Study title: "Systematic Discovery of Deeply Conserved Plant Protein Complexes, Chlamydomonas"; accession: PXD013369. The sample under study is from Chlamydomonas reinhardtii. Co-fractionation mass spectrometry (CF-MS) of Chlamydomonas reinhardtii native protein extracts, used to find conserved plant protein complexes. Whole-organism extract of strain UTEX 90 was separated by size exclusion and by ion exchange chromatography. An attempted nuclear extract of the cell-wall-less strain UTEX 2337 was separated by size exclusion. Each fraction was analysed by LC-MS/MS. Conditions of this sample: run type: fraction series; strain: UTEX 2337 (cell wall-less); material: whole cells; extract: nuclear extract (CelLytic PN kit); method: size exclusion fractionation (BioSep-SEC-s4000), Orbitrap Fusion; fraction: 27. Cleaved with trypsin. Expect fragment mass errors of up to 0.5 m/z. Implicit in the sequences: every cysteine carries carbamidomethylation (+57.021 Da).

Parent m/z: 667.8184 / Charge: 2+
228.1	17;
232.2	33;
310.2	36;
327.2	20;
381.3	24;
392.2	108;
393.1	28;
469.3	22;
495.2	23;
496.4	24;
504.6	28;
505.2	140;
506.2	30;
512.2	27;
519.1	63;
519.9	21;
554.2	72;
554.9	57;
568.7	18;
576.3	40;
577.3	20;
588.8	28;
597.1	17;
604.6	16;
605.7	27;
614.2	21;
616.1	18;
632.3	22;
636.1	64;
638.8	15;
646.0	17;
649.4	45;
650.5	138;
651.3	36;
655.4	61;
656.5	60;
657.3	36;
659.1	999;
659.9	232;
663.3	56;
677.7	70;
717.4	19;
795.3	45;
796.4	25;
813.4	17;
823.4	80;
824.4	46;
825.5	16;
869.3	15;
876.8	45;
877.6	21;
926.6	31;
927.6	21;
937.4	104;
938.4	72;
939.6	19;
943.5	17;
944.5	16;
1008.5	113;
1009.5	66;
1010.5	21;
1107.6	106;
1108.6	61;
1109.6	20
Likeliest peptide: QVVANCSALCGR
Probability: 99%
Elemental formula: C52H91N19O18S2 | Calculated mass: 1333.6231 Da | Precursor mass error: -0.6 ppm | Backbone bonds with an ion: 9 of 11 | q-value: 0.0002 | From protein: Serine hydroxymethyltransferase (CHLRE_09g411900v5, A8J4R9) | Taxon: Chlamydomonas reinhardtii | Order not fixed by the main ion series: Q1-V2, G11-R12
Fragment ions:
228.1	17 <b2>;
232.2	33 <y2>;
310.2	36 <b3-NH3>;
327.2	20 <b3>;
381.3	24 <b4-NH3>;
392.2	108 <y3>;
393.1	28 <y3 M+1>;
469.3	22 <y8++>;
495.2	23 <b5-NH3>;
496.4	24 <?>;
504.6	28 <?>;
505.2	140 <y4>;
506.2	30 <y4 M+1>;
512.2	27 <b5>;
519.1	63 <?>;
519.9	21 <?>;
554.2	72 <y10++>;
554.9	57 <?>;
568.7	18 <?>;
576.3	40 <y5>;
577.3	20 <y5 M+1>;
588.8	28 <?>;
597.1	17 <?>;
604.6	16 <?>;
605.7	27 <?>;
614.2	21 <?>;
616.1	18 <?>;
632.3	22 <?>;
636.1	64 <?>;
638.8	15 <?>;
646.0	17 <?>;
649.4	45 <?>;
650.5	138 <?>;
651.3	36 <?>;
655.4	61 <b6-NH3>;
656.5	60 <?>;
657.3	36 <?>;
659.1	999 <p-H2O++>;
659.9	232 <?>;
663.3	56 <y6>;
677.7	70 <?>;
717.4	19 <?>;
795.3	45 <?>;
796.4	25 <?>;
813.4	17 <b8-NH3>;
823.4	80 <y7>;
824.4	46 <y7 M+1>;
825.5	16 <?>;
869.3	15 <?>;
876.8	45 <?>;
877.6	21 <?>;
926.6	31 <?>;
927.6	21 <?>;
937.4	104 <y8>;
938.4	72 <y8 M+1>;
939.6	19 <?>;
943.5	17 <?>;
944.5	16 <?>;
1008.5	113 <y9>;
1009.5	66 <y9 M+1>;
1010.5	21 <?>;
1107.6	106 <y10>;
1108.6	61 <y10 M+1>;
1109.6	20 <?>